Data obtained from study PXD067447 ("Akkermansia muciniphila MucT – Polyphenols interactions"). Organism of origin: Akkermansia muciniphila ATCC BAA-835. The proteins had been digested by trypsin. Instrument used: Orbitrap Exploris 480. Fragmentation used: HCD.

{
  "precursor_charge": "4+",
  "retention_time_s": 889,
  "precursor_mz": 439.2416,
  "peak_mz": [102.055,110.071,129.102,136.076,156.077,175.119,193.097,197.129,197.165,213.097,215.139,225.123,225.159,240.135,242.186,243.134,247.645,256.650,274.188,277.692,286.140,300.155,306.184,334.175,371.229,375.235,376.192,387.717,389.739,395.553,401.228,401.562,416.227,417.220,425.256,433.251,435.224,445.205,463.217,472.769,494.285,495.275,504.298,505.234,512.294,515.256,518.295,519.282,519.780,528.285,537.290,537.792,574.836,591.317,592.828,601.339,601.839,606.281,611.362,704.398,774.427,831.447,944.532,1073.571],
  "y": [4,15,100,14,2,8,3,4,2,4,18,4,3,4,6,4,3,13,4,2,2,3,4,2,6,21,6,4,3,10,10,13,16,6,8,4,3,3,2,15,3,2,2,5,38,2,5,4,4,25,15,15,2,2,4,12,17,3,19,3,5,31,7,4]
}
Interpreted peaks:
| m/z | ion |
|---|---|
| 175.119 | y1 |
| 376.192 | y4 |
| 505.234 | y5 |
| 606.281 | y6 |
| 389.739 | b7^2 |
| 425.256 | b8^2 |
| 518.295 | b9^2 |
| 574.836 | b10^2 |
| 102.055 | immonium E |
| 110.071 | immonium H |
Rank 1: RKTAIAHAWLTEGSGR
Confidence: probable
Mods: none
Elemental formula: C76H124N26O22
Theoretical neutral mass: 1752.9383 Da
Matched intensity: 10%
Bond coverage: 7 of 15
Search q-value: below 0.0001
Source protein: Small ribosomal subunit protein uS9 (rpsI, B2URH5)
Position in protein: 13-28
Precursor neutral mass: 1752.937 Da
Order not fixed by the main ion series: R1-H7, G13-G15
Likely also present: LKELGYVHTVR (3+), giving b2 242.186, y2 274.188, b3 371.229, y3 375.235, y4 512.294, y5 611.362, b6 704.398, y6 774.427, y7 831.447, y8 944.532, y9 1073.571